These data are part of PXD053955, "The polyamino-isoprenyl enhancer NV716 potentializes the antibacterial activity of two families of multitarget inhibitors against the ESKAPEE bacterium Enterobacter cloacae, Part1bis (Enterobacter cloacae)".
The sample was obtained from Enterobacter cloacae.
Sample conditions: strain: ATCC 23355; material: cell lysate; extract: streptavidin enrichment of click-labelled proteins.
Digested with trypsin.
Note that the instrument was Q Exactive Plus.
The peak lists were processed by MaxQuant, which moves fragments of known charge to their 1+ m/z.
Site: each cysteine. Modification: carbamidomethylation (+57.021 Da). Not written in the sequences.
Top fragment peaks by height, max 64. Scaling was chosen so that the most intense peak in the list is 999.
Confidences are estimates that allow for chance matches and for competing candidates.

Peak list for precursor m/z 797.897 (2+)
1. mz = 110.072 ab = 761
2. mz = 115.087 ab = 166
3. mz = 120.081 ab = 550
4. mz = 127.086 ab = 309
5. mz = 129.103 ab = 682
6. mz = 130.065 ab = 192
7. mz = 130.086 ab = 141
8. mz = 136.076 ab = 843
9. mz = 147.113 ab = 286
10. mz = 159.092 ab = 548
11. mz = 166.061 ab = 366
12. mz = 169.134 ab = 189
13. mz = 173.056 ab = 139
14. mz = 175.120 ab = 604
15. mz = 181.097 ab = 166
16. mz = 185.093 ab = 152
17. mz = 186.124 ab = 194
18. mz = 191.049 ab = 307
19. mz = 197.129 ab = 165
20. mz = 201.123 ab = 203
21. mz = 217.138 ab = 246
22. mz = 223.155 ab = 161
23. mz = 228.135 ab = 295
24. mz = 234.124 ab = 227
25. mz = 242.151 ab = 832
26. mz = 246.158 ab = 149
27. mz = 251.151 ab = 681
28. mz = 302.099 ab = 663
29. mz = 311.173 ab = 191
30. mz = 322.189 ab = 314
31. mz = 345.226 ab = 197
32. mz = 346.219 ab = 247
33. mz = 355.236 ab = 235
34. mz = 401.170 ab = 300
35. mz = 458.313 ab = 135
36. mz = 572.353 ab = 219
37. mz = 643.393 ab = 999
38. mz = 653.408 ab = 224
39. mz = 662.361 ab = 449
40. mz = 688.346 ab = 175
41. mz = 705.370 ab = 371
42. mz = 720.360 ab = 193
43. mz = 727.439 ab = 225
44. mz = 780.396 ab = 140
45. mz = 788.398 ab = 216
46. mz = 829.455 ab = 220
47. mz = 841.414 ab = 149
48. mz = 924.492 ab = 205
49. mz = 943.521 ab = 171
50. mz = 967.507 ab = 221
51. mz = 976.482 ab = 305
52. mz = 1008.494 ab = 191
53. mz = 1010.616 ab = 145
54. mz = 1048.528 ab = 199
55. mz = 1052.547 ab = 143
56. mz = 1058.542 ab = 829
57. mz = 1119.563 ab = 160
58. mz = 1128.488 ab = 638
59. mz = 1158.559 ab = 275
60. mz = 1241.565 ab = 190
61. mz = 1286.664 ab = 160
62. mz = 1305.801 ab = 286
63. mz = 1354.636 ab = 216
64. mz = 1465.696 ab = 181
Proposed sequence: DGEVVQYVPFDK(carb)R (prob. 0.90)
PTMs: carbamylation on K12
Formula: C71H107N19O23
Monoisotopic mass: 1593.7787 Da
Explained intensity: 21%
Residues the ladder does not order: D1-G2, V5-Q6, Y7-V8, P9-D11
Fragment assignments: 120.081 immonium F, 136.076 immonium Y, 173.056 b2, 175.120 y1, 302.099 b3, 346.219 y2, 401.170 b4, 688.346 y5-NH3, 705.370 y5, 967.507 y7